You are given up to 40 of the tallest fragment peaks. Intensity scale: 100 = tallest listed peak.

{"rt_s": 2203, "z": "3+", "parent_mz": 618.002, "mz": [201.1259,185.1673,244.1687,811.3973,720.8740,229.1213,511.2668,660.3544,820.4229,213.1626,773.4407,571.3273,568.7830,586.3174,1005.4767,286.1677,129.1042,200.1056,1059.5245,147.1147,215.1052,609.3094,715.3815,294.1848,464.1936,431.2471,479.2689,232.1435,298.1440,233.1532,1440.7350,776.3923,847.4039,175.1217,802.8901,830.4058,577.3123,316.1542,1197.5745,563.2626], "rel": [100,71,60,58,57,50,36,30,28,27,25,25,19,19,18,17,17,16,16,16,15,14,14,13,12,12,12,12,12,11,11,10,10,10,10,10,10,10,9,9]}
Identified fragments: 147.1147 y1; 244.1687 y2; 1440.7350 y13; 720.8740 y13++; 820.4229 y15++; 213.1626 b2; 129.1042 y1-H2O; 776.3923 y14-NH3++; 185.1673 a2; 298.1440 internal PEA
Candidate peptides:
#1 VIAQPEADKETTPDIPK [medium, 80%]
Precursor neutral mass: 1850.984 Da

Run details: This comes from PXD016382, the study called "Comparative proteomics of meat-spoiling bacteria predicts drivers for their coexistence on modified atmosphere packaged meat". The sample: material: bacterial cells; medium: meat simulation medium; time: exponential growth phase. Digested with trypsin. Run on Q Exactive HF-X, fragmented with HCD.